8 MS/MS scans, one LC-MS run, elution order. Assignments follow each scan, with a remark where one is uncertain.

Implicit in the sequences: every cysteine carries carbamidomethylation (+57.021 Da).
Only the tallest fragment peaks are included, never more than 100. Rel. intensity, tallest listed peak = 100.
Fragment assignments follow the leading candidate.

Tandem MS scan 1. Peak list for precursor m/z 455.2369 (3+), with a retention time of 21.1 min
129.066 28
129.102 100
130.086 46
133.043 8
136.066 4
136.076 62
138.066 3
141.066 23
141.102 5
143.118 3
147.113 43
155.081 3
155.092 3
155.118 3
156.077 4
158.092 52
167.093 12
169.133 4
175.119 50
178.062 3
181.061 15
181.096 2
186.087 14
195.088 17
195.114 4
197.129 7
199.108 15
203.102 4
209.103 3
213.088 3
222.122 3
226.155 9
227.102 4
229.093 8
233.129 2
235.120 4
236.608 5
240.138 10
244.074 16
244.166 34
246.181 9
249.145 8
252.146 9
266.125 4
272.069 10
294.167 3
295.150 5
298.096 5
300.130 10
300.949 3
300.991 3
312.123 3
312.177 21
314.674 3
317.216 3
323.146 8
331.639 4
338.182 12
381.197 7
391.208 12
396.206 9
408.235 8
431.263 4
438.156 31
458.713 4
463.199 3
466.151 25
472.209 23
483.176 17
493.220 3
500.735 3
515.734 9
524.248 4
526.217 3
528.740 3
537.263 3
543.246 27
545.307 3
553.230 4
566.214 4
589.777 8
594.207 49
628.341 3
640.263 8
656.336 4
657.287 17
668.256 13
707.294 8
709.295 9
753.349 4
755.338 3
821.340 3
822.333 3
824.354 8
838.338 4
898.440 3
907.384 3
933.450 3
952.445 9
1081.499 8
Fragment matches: -
Hits: none found
Measured neutral mass: 1362.689 Da

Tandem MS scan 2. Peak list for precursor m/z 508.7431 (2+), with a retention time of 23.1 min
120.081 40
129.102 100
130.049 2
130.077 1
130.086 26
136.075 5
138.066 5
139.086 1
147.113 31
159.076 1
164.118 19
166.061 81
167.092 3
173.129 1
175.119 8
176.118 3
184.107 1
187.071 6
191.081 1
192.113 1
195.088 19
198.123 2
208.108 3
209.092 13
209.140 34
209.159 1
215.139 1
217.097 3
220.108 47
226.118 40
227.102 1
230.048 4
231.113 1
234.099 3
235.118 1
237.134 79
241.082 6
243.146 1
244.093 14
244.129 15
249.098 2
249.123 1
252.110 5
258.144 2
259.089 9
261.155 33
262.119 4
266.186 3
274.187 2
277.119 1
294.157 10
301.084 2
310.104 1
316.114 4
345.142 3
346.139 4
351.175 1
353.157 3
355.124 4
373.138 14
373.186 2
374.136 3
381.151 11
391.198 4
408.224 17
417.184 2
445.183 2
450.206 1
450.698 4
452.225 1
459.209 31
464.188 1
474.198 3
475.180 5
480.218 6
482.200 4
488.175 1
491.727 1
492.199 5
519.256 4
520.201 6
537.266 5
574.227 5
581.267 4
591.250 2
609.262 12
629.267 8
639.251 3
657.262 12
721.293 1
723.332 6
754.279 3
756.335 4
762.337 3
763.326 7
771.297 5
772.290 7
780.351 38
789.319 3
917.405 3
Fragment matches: y1 (147.11), y2 (261.16), y3 (408.22), y4 (537.27), y6 (723.33), y7 (780.35), y8 (917.41), y8++ (459.21), b2 (237.13), b3 (294.16), b4 (351.18), b5 (480.22), b6 (609.26), b7 (756.34), y1-H2O (129.10), y1-NH3 (130.09), y2-H2O (243.15), y2-NH3 (244.13), y3-NH3 (391.20), y4-H2O (519.26), y7-H2O (762.34), y7-NH3 (763.33), y8-H2O++ (450.21), y8-NH3++ (450.70), b6-H2O (591.25), a2 (209.14), a5 (452.23), a6 (581.27), internal GE-CO (159.08), internal HG-CO (167.09), internal GE (187.07), internal HG (195.09), internal GGE (244.09), internal EF-CO (249.12), internal HGG (252.11), internal FN (262.12), internal EF (277.12), internal GEE (316.11), internal GGEE (373.14), internal HGGE (381.15), internal EEFN (520.20), imm. F (120.08)
Hits:
* VHGGEEFNK (secure)
PTMs: none
Molecular formula: C44H65N13O15
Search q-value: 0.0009
From protein: Acetate kinase (ackA, Q73P66)
Measured neutral mass: 1015.472 Da

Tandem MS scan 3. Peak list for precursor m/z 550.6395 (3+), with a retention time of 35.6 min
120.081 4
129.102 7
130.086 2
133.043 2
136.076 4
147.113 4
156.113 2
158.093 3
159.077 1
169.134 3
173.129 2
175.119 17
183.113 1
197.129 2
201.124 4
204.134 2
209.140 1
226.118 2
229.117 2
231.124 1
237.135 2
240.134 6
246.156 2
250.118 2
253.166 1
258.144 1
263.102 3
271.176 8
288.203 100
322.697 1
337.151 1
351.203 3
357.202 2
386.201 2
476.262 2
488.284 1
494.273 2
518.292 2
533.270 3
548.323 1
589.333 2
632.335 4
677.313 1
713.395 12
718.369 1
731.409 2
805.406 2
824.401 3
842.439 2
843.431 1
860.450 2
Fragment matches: y1 (147.11), y5 (518.29), y6 (632.34), y7 (731.41), y8 (860.45), b2 (258.14), b4 (494.27), y1-H2O (129.10), y1-NH3 (130.09), y7-H2O (713.40), y7-H2O++ (357.20), y8-H2O (842.44), b2-H2O (240.13), b4-H2O (476.26)
Hits:
* EKHVPVVEVNGNTVK isolated at M+1 (secure)
PTMs: none
Molecular formula: C72H121N21O23
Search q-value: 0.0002
From protein: Desulfoferrodoxin/neelaredoxin (TDE_1754, Q73LV8)
Measured neutral mass: 1648.897 Da (M+1 peak)

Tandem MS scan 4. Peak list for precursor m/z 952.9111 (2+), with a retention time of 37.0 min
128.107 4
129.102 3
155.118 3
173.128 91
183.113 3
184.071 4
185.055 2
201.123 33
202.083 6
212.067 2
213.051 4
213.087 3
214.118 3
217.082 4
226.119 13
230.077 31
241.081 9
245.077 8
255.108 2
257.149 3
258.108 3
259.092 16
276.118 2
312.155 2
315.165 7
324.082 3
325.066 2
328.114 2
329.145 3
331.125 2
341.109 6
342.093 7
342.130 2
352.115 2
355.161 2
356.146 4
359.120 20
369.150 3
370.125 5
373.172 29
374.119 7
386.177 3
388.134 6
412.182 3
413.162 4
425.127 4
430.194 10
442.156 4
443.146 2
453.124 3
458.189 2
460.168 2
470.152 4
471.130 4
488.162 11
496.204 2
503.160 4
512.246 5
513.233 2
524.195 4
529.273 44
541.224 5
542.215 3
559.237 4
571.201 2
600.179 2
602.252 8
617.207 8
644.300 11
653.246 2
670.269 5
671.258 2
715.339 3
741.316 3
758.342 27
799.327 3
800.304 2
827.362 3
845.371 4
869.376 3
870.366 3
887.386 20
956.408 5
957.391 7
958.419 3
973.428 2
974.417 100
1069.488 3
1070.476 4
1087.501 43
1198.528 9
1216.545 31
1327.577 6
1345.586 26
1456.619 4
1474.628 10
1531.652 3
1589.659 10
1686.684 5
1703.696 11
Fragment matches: y2 (276.12), y3 (373.17), y4 (529.27), y5 (644.30), y6 (758.34), y7 (887.39), y8 (974.42), y9 (1087.50), y10 (1216.55), y11 (1345.59), y12 (1474.63), y13 (1589.66), y14 (1703.70), b2 (201.12), b3 (315.17), b4 (430.19), b5 (559.24), b13 (1531.65), y2-H2O (258.11), y2-NH3 (259.09), y3-H2O (355.16), y3-NH3 (356.15), y4-NH3 (512.25), y6-NH3 (741.32), y7-H2O (869.38), y7-NH3 (870.37), y8-H2O (956.41), y8-NH3 (957.39), y9-H2O (1069.49), y9-NH3 (1070.48), y10-H2O (1198.53), y11-H2O (1327.58), y12-H2O (1456.62), y14-NH3 (1686.68), b2-H2O (183.11), b4-H2O (412.18), b5-H2O (541.22), b5-NH3 (542.22), b6-H2O (670.27), b6-NH3 (671.26), a2 (173.13), internal ND-CO (202.08), internal VN (214.12), internal SE (217.08), internal PQ (226.12), internal ND (230.08), internal DE (245.08), internal VND (329.15), internal SEN (331.13), internal NDE-H2O (341.11), internal NDE (359.12), internal EEE-H2O (370.13), internal DEE (374.12), internal NDR (386.18), internal EEE (388.13), internal VNDE (458.19), internal NDEE (488.16), internal DEEE (503.16)
Hits:
* TVNDEEEISENDRPQE isolated at M+1 (secure)
PTMs: none
Molecular formula: C75H118N22O36
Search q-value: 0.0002
From protein: Chromosome partition protein Smc (smc, Q73ML2)
Measured neutral mass: 1903.808 Da (M+1 peak)

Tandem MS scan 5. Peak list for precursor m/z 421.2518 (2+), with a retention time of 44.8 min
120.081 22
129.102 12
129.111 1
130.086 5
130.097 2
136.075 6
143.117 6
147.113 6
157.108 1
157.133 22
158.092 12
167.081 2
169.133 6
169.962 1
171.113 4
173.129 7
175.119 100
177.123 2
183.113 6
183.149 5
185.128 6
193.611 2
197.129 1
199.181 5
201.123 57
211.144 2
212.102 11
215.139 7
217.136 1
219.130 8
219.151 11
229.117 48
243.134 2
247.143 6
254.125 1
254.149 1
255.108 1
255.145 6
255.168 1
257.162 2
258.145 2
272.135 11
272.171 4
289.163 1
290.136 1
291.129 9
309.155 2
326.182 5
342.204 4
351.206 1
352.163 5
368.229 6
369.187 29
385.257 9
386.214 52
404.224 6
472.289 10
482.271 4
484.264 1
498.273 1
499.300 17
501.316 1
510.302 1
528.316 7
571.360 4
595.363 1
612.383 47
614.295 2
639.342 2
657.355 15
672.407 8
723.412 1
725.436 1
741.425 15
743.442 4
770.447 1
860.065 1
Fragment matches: y1 (175.12), y2 (289.16), y3 (386.21), y4 (499.30), y5 (612.38), y6 (741.43), b2 (229.12), b3 (342.20), y1-H2O (157.11), y1-NH3 (158.09), y2-NH3 (272.14), y3-NH3 (369.19), y4-NH3 (482.27), y6-H2O (723.41), a2 (201.12), internal LP-CO (183.15), internal LP (211.14), internal PN (212.10), internal EL-CO (215.14), internal EL (243.13)
Hits:
* VELLPNR isolated at M+1 (secure)
PTMs: none
Molecular formula: C37H65N11O11
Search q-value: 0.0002
From protein: Helicase HerA-like C-terminal domain-containing protein (TDE_1312, Q73N44)
Measured neutral mass: 840.489 Da (M+1 peak)

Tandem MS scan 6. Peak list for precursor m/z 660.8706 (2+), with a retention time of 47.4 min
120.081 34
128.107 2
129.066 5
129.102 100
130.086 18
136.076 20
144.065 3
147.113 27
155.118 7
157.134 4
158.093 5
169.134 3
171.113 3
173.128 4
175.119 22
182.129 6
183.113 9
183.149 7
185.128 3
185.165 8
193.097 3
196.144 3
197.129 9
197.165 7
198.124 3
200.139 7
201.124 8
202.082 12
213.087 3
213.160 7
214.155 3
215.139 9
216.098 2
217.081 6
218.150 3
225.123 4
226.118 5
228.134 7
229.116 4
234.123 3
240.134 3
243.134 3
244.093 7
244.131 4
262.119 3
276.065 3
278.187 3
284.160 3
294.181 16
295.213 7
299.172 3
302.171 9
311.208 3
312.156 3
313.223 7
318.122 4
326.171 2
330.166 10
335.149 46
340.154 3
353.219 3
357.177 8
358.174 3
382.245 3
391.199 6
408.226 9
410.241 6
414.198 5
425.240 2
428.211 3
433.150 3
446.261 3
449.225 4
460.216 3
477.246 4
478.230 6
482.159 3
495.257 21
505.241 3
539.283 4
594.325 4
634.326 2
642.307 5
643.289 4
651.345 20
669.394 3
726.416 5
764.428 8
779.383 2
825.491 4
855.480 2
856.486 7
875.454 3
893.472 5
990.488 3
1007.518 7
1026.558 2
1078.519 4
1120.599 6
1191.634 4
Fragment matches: y1 (147.11), y2 (294.18), y3 (408.23), y4 (495.26), y5 (594.33), y6 (651.35), y7 (764.43), y8 (893.47), y9 (1007.52), y10 (1120.60), y11 (1191.63), b2 (200.14), b3 (313.22), b6 (669.39), b7 (726.42), b8 (825.49), b10 (1026.56), y1-H2O (129.10), y1-NH3 (130.09), y3-NH3 (391.20), y4-H2O (477.25), y4-NH3 (478.23), y6-NH3 (634.33), y8-H2O (875.45), y9-NH3 (990.49), b2-H2O (182.13), b2-NH3 (183.11), b3-H2O (295.21), b4-NH3 (410.24), b5-NH3 (539.28), internal GVS-H2O (226.12), internal GVS (244.13), internal ALN (299.17), internal LNE (357.18), internal GVSN (358.17), internal NELG (414.20), internal ALNE (428.21), imm. F (120.08)
Hits:
* KALNELGVSNFK isolated at M+1 (secure)
PTMs: none
Molecular formula: C59H98N16O18
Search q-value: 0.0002
From protein: Histidine--tRNA ligase (hisS, P60920)
Measured neutral mass: 1319.727 Da (M+1 peak)

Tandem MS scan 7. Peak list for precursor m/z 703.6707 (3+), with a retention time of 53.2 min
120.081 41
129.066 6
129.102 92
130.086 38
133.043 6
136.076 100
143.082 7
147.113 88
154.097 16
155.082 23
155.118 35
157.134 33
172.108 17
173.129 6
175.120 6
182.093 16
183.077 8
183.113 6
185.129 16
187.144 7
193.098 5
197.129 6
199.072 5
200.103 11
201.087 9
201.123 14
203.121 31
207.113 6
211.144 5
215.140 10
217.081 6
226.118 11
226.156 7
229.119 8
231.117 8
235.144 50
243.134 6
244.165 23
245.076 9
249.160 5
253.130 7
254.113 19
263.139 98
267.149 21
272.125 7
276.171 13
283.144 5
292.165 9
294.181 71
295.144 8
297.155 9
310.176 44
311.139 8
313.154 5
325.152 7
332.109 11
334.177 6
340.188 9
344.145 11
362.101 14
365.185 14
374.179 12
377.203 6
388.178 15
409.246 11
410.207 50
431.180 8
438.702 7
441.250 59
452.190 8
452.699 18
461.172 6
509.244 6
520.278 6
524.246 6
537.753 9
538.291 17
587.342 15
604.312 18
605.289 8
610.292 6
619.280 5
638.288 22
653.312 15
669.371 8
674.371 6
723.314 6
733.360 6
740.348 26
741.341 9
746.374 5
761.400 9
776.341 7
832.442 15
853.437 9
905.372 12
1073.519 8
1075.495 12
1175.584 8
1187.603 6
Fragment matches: y1 (147.11), y2 (310.18), y3 (409.25), y4 (538.29), y5 (653.31), y6 (740.35), y7 (853.44), y9 (1073.52), b2 (200.10), y1-H2O (129.10), y1-NH3 (130.09), y2-H2O (292.17), y4-H2O (520.28), y6-NH3 (723.31), b2-H2O (182.09), b2-NH3 (183.08), b3-H2O (253.13), b3-NH3 (254.11), b4-NH3 (325.15), b6-H2O (524.25), b7-H2O (638.29), b8-NH3 (776.34), b8-H2O++ (388.18), b9-NH3 (905.37), b9-H2O++ (452.70), b10-H2O++ (509.24), b11-NH3 (1075.50), b11-H2O++ (537.75), b12-H2O++ (619.28), a2 (172.11), internal AAE (272.13), internal SDE (332.11), internal LGY (334.18), internal DEV (344.15), internal SDEV (431.18), internal EANH (452.19), imm. Y (136.08)
Hits:
* QAAAEANHELGYLSDEVYK isolated at M+1 (secure)
PTMs: none
Molecular formula: C92H138N24O33
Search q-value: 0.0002
From protein: Aspartate ammonia-lyase, putative (TDE_1993, Q73L72)
Measured neutral mass: 2107.990 Da (M+1 peak)

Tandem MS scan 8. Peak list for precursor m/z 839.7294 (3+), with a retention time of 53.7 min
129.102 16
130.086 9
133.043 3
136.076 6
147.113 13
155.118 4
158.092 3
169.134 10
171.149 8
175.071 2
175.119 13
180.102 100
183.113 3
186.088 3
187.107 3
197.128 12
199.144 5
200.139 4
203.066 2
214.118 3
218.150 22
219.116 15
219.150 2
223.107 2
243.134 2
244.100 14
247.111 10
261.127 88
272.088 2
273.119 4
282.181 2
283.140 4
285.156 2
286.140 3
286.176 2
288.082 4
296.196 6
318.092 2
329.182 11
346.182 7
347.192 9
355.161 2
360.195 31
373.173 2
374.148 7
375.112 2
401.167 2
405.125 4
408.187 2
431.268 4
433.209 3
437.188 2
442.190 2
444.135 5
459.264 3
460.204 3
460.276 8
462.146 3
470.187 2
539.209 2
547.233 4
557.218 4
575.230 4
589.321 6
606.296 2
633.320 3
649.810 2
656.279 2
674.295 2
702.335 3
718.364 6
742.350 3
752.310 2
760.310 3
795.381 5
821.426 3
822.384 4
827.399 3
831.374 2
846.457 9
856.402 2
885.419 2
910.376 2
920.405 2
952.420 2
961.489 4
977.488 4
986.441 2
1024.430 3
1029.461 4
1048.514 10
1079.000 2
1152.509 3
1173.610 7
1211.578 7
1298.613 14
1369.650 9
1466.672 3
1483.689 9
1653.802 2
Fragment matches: y1 (147.11), y2 (218.15), y3 (347.19), y4 (460.28), y5 (589.32), y6 (718.36), y7 (846.46), y8 (961.49), y9 (1048.51), y10 (1211.58), y10++ (606.30), y11 (1298.61), y11++ (649.81), y12 (1369.65), y13 (1483.69), y13++ (742.35), y15 (1653.80), y15++ (827.40), y19++ (1029.46), y20++ (1079.00), b2 (261.13), b3 (360.20), b4 (459.26), b9 (920.41), y1-H2O (129.10), y1-NH3 (130.09), y2-H2O (200.14), y3-H2O (329.18), y13-NH3 (1466.67), b2-CH4SO (197.13), b3-CH4SO (296.20), b9-CH4SO (856.40), a4 (431.27), internal NA-CO (158.09), internal VV-CO (171.15), internal SS (175.07), internal NA (186.09), internal VS (187.11), internal VV (199.14), internal SD (203.07), internal M[+15.9949]V-CO (219.12), internal EI (243.13), internal M[+15.9949]V (247.11), internal NAS (273.12), internal GLN (285.16), internal DGL (286.14), internal VVS (286.18), internal DDG (288.08), internal SDD (318.09), internal M[+15.9949]VV (346.18), internal DKE-H2O (355.16), internal DKE (373.17), internal SDDG (375.11), internal DDGL (401.17), internal SSDD (405.13), internal M[+15.9949]VVS (433.21), internal SDKE (460.20), imm. Y (136.08)
Hits:
* IM[+15.9949]VVSSDDGLNASYSDKEEIEAK isolated at M+1 (secure)
PTMs: oxidation on M2
Molecular formula: C105H170N26O43S
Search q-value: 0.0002
From protein: Lipoprotein (TDE_0626, Q73Q18)
Measured neutral mass: 2516.166 Da (M+1 peak)

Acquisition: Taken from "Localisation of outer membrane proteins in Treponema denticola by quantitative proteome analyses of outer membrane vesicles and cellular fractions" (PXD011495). The sample was obtained from Treponema denticola ATCC 35405. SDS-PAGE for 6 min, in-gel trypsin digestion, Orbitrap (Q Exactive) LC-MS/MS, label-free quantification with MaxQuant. The sample: strain: ATCC 35405. Protease for the digest: trypsin. Instrument | Q Exactive.